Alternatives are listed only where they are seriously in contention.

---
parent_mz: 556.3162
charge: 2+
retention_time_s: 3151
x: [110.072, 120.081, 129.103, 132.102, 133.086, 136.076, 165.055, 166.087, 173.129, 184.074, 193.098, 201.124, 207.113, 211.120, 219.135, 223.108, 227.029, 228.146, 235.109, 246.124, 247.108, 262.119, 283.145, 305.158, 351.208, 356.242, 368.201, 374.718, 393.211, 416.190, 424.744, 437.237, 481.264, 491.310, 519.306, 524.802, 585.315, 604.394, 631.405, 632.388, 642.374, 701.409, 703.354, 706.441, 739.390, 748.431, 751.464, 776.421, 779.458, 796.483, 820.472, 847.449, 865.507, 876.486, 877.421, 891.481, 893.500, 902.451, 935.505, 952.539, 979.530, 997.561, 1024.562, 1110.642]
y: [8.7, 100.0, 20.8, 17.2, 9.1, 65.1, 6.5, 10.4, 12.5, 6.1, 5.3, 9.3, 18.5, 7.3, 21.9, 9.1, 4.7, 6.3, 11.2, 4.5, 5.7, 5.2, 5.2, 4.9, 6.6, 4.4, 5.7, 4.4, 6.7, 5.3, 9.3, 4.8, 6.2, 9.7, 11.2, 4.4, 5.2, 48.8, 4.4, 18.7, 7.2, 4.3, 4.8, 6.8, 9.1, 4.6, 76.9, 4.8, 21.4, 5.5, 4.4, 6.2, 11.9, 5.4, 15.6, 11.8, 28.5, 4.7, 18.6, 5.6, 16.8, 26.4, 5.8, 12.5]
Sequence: ARKYIFNSL
Certainty: 0.99
Next best: none
Formula: C52H82N14O13; Theoretical neutral mass: 1110.6186 Da; Mass error: -0.7 ppm; Explained intensity: 54%; Protein match: Homeodomain-interacting protein kinase 3 (HIPK3, Q9H422); Order taken from the database: A1-R2
What each peak is:
132.102,y1
219.135,y2
228.146,b2
356.242,b3
519.306,b4
632.388,b5
779.458,b6
893.500,b7
201.124,y2-H2O
211.120,b2-NH3
491.310,a4
604.394,a5
751.464,a6
865.507,a7
120.081,imm. F
136.076,imm. Y

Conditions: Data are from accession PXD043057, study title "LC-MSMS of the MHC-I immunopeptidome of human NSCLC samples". The analysed material came from Homo sapiens. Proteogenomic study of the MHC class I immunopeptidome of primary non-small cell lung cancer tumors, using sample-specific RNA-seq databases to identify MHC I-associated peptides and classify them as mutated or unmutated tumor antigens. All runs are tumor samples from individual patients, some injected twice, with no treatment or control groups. Conditions of this sample: material: lung tumor tissue; clinical group: non-small cell lung carcinoma; extract: MHC class I immunoprecipitation (W6/32), eluted peptides. The peptides under study were measured in the absence of a protease digestion step. What were the spectra measured on? orbitrap.